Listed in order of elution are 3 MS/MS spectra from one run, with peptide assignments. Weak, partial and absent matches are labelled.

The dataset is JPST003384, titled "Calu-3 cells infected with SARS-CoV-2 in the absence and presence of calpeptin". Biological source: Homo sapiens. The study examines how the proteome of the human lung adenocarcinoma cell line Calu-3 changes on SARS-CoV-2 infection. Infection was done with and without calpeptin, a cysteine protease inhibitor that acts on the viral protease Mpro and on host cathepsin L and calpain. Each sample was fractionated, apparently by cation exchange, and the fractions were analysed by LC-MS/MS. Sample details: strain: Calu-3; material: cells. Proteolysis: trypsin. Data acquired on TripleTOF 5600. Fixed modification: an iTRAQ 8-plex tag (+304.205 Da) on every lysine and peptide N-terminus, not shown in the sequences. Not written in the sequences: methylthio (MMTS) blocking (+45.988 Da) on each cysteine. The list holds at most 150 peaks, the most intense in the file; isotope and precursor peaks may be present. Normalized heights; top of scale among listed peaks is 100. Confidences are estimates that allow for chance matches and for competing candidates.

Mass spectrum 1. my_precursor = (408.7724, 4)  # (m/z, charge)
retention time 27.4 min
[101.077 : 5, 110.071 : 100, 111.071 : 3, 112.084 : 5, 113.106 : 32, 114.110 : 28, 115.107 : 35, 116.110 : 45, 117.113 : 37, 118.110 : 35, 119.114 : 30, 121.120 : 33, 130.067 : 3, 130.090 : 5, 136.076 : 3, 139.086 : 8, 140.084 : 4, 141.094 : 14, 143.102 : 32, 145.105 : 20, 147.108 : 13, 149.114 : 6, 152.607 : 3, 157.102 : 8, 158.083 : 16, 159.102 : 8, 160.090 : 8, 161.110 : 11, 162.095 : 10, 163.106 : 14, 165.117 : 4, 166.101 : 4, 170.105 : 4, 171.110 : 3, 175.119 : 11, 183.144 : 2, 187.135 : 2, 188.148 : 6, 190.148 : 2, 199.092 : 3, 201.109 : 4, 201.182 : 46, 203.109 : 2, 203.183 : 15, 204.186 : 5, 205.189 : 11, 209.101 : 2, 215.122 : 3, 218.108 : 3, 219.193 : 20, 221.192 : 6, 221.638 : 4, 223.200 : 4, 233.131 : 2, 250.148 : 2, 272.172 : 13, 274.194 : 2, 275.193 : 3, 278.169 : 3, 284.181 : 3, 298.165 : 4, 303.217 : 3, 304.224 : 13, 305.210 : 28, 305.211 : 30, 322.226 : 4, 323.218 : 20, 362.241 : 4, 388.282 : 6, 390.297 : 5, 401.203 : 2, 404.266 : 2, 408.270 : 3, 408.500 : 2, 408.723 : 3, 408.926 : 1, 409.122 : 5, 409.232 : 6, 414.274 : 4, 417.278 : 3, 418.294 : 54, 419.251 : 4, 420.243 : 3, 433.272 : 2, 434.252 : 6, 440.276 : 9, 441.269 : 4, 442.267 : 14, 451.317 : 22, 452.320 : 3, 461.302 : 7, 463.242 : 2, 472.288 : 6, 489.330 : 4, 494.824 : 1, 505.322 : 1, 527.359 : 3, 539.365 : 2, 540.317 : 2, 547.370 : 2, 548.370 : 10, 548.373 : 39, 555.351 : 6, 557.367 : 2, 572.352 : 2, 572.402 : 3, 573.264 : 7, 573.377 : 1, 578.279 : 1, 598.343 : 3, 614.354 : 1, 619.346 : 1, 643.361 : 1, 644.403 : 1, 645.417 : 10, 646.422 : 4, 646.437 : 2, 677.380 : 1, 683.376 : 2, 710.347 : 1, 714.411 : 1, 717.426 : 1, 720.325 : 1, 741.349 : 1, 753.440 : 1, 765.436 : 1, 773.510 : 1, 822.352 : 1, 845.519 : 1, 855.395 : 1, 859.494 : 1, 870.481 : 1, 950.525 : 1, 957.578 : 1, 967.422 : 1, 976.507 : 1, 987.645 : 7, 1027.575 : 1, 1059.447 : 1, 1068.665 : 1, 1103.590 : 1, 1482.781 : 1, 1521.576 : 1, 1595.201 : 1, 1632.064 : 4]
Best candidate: NLIVIRAPK - 45%; or something unlisted - 55%
Interpreted peaks: imm(R-NH3) at 112.084 | reporter at 113.106 | reporter at 114.110 | reporter at 115.107 | reporter at 116.110 | reporter at 117.113 | reporter at 118.110 | reporter at 119.114 | reporter at 121.120 | whole tag at 305.210 | p-H2O⁴⁺ at 404.266 | b1 at 419.251 | y1 at 451.317 | y1 isotope at 452.320 | y2 at 548.370 | b3 at 645.417 | b3 isotope at 646.422 | y6 at 987.645 | p at 1632.064

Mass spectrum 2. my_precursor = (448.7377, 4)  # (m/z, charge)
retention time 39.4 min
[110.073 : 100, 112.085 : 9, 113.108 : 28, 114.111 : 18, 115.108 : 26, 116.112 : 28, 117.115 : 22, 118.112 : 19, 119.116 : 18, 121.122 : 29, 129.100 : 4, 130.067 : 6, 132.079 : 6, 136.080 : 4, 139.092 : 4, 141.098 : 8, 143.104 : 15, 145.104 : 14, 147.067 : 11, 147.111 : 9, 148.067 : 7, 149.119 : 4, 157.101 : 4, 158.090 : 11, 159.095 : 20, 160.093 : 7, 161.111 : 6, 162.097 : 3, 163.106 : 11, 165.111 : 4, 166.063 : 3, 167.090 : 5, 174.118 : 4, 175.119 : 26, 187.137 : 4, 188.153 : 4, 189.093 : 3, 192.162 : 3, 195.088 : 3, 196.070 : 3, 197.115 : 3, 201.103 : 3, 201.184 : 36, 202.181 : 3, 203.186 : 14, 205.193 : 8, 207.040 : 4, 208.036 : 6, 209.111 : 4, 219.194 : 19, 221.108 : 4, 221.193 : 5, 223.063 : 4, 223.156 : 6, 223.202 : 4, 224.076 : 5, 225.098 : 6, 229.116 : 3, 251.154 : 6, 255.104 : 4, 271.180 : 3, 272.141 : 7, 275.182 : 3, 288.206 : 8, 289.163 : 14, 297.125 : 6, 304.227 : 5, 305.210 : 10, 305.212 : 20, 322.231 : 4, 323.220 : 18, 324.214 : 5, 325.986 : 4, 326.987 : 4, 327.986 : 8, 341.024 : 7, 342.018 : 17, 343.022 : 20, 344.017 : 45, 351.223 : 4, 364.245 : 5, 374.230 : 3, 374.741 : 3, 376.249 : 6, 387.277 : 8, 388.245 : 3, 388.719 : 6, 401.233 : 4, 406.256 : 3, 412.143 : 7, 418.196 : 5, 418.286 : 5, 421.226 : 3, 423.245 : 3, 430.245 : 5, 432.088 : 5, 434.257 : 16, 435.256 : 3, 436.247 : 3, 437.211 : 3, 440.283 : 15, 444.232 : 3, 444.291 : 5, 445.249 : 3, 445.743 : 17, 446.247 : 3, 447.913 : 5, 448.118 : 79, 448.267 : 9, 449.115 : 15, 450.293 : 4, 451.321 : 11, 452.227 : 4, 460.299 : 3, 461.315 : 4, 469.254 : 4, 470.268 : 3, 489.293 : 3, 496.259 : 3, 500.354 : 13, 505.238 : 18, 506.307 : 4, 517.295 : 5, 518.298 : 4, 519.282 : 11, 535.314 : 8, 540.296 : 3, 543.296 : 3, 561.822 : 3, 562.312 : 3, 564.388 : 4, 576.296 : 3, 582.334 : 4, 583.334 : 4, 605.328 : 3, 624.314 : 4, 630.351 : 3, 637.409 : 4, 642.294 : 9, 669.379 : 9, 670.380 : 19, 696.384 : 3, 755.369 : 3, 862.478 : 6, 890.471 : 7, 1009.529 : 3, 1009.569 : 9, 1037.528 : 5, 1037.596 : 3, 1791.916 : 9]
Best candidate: RWENFIHSENR - 90%
Precursor mass error: +5.4 ppm
Interpreted peaks: imm(H) at 110.073 | reporter at 113.108 | reporter at 114.111 | reporter at 115.108 | reporter at 116.112 | reporter at 117.115 | reporter at 118.112 | reporter at 119.116 | reporter at 121.122 | y1-NH3 at 158.090 | y1 at 175.119 | y2 at 289.163 | whole tag at 305.212 | b3²⁺ at 388.719 | p-H2O⁴⁺ at 444.232 | b4²⁺ at 445.743 | b4²⁺ isotope at 446.247 | b1 at 461.315 | y4 at 505.238 | b5²⁺ at 519.282 | y5 at 642.294 | y6 at 755.369 | a4 at 862.478 | b4 at 890.471 | b5 at 1037.528 | p at 1791.916

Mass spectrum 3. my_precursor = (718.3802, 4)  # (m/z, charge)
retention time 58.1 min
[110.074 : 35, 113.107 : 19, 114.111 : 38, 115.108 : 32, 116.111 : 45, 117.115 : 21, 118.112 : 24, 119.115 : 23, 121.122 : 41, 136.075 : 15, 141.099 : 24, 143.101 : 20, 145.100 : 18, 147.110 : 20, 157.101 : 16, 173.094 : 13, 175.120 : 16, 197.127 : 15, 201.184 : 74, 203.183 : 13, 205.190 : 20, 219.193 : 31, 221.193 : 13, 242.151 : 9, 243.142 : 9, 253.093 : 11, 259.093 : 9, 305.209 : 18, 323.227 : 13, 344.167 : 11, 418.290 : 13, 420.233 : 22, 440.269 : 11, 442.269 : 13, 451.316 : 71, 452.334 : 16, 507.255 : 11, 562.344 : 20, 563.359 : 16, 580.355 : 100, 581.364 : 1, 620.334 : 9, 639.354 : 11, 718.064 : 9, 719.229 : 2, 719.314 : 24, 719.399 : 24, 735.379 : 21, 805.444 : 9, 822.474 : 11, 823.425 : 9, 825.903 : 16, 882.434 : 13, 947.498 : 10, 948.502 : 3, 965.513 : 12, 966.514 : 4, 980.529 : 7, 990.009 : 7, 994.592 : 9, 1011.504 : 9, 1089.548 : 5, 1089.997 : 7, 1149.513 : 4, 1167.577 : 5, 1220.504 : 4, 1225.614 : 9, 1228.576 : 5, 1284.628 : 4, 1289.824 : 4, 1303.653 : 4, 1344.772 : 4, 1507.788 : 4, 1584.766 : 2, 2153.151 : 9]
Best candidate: DSLDPSFTHAM[Oxidation]QLLTAEIEK - 90%
Precursor mass error: -2.6 ppm
Interpreted peaks: imm(H) at 110.074 | reporter at 113.107 | reporter at 114.111 | reporter at 115.108 | reporter at 116.111 | reporter at 117.115 | reporter at 118.112 | reporter at 119.115 | reporter at 121.122 | whole tag at 305.209 | b1 at 420.233 | y1 at 451.316 | y2-H2O at 562.344 | y2 at 580.355 | y2 isotope at 581.364 | b4 at 735.379 | y4-NH3 at 805.444 | y4 at 822.474 | b12²⁺ at 825.903 | b13²⁺ at 882.434 | b17²⁺ at 1089.548 | b8 at 1167.577